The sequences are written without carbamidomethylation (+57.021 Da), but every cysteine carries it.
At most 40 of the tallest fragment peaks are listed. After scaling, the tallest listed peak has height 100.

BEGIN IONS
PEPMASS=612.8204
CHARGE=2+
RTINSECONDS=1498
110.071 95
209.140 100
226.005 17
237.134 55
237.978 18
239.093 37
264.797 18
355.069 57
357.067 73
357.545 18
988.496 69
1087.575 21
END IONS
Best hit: HVEALRENEK (confidence 0.60)
Peak identities: a2 (209.140) | imm. H (110.071) | y8 (988.496) | b2 (237.134) | y9 (1087.575)

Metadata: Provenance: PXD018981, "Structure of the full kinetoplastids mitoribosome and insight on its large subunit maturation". The study covers Leishmania tarentolae and Trypanosoma cruzi cruzi. Cleavage enzyme: trypsin. MS used: Q Exactive.